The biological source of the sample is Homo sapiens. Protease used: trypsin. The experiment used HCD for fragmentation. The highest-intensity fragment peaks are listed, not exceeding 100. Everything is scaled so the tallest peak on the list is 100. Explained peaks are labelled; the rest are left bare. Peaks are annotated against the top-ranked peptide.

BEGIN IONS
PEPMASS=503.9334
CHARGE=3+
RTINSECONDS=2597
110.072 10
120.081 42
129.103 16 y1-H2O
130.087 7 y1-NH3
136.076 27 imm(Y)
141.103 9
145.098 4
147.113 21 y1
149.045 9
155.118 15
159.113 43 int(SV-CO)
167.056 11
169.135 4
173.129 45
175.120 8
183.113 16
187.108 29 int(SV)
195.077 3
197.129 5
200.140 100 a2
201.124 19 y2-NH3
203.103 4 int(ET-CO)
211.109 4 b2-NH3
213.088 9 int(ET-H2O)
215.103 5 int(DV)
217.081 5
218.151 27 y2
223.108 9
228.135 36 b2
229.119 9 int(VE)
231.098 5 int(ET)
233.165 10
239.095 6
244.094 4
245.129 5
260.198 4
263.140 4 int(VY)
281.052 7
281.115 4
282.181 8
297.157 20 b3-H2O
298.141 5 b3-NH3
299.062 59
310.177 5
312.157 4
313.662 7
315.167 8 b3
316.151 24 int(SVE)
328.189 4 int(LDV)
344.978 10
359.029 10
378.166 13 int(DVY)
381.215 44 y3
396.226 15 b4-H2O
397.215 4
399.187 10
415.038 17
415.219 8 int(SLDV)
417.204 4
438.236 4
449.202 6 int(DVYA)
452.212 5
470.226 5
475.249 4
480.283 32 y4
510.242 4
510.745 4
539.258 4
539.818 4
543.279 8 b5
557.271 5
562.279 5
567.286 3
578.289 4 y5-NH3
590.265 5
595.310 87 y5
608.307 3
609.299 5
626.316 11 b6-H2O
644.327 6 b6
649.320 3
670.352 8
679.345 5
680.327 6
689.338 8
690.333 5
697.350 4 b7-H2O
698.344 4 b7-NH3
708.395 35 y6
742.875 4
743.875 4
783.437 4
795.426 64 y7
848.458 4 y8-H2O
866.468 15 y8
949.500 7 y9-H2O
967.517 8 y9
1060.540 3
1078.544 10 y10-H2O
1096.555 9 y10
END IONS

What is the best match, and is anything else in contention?
- NISVETASLDVYAK | 99%